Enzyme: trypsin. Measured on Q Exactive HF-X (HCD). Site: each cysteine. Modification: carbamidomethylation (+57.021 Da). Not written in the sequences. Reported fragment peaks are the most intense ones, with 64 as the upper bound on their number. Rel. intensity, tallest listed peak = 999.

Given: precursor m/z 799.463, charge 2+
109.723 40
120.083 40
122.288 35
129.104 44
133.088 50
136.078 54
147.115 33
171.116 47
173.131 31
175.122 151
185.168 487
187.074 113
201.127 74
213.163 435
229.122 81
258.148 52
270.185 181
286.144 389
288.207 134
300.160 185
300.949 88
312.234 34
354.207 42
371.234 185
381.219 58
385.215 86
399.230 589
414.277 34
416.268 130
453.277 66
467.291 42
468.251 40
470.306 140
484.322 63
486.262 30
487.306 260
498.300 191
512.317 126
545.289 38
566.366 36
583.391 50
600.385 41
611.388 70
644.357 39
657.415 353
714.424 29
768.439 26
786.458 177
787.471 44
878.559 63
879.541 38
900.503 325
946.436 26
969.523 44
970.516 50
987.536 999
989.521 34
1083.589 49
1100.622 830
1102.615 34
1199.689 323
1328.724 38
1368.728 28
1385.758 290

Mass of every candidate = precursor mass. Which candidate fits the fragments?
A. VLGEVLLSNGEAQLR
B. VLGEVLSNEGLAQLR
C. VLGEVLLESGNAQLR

VLGEVLSNEGLAQLR, listed as B.

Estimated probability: 0.99
Labelled peaks:
987.536  y9
1100.622  y10
399.230  b4
185.168  a2
213.163  b2
286.144  int. GEV
657.415  y6
900.503  y8
1199.689  y11
1385.758  y13
487.306  y4
498.300  b5
300.160  int. LGE
371.234  a4
270.185  b3
786.458  y7
175.122  y1
470.306  a5
288.207  y2
416.268  y3
187.074  int. GE
385.215  y7-17(2+)
229.122  int. EV
201.127  int. LS
611.388  b6
381.219  b4-18
583.391  a6
970.516  y9-17
1083.589  y10-17
171.116  int. LG
969.523  y9-18
173.131  int. LS-28
1368.728  y13-17